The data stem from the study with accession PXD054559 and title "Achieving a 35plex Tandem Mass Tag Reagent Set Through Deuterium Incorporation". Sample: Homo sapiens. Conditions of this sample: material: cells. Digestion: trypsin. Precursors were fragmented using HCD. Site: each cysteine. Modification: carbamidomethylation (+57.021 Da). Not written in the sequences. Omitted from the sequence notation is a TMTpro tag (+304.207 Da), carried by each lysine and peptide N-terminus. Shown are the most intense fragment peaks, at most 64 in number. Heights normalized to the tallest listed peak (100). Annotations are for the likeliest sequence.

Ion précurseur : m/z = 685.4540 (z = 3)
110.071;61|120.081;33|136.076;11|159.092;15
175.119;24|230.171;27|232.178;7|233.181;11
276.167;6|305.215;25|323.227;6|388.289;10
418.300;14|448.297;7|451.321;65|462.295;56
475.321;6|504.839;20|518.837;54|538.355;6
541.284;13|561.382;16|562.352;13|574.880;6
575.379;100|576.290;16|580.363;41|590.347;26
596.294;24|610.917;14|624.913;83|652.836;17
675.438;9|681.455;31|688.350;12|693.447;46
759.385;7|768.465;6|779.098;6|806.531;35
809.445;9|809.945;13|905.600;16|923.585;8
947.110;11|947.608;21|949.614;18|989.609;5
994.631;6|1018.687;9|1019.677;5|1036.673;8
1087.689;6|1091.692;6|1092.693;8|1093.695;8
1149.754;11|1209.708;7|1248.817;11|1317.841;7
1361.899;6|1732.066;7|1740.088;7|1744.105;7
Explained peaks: 305.22 intact tag, 451.32 y(1), 462.30 b(3)++, 518.84 b(4)++, 562.35 y(2)-H2O, 575.38 b(5)++, 580.36 y(2), 624.91 b(6)++, 675.44 y(3)-H2O, 681.46 b(7)++, 693.45 y(3), 806.53 y(4), 905.60 y(5), 923.59 b(3), 1018.69 y(6), 1036.67 b(4), 1149.75 b(5), 1248.82 b(6), 1317.84 y(9), 1361.90 b(7)
Putative peptide: KGEILVIIEK
Certainty: 90%
Modifications: only the fixed ones; Calculated mass: 2053.3332 Da; Precursor mass error: +3.4 ppm; Share of listed intensity explained: 53%; Bonds covered: 8 of 9; Measured neutral mass: 2053.340 Da; Order taken from the database: G2-E3